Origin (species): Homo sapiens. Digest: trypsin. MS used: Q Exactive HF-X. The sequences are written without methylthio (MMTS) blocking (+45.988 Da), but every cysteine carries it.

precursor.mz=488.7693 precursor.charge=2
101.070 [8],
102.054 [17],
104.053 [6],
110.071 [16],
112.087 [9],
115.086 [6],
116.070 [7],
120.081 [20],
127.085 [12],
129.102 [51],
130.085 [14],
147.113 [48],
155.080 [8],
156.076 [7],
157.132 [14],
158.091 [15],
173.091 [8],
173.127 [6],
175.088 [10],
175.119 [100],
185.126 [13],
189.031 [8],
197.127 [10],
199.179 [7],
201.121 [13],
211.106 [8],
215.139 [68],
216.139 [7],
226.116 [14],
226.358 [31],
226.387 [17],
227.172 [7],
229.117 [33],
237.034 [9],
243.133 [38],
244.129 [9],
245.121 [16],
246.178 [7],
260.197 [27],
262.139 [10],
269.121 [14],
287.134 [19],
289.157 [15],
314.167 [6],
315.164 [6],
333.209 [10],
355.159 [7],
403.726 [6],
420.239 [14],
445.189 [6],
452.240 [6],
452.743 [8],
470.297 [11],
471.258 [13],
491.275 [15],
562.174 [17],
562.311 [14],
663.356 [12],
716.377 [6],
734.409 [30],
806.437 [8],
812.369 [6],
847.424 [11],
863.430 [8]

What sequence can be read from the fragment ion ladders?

The neutral mass of the precursor (m/z 488.7693, 2+) is 975.524 Da.

y ions read from the C-terminal end; the starting point is water plus a proton (19.018):
y1 147.113: +128.095 = K
y2 246.178: +99.065 = V
y3 333.209: +87.031 = S
y4 420.239: +87.030 = S
y5 491.275: +71.036 = A
y6 562.311: +71.036 = A
y7 663.356: +101.045 = T
y9 863.430: +200.074 = a gap that fits A + E (order open)
Last y ion to whole peptide (MH+): 113.10 = L/I

b series | from N-terminus | start H+ (1.007):
b2 243.133: +242.126 = a gap that fits E + L/I, or K + N (order open)
b3 314.167: +71.034 = A

Joining the ladders at b 243.133 and y 863.430: 129.02 = E

Sequence matched: LEATAASSVK (theoretical mass 975.524 Da). Telling L from I takes more than these masses.

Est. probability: 0.99
Assignments: y1 at 147.113 | y2 at 246.178 | y3 at 333.209 | y4 at 420.239 | y5 at 491.275 | y6 at 562.311 | y7 at 663.356 | y9 at 863.430 | b2 at 243.133 | b3 at 314.167 | y1-H2O at 129.102 | y1-NH3 at 130.085 | y8-H2O at 716.377 | a2 at 215.139 | ATAA internal at 315.164 | E immonium at 102.054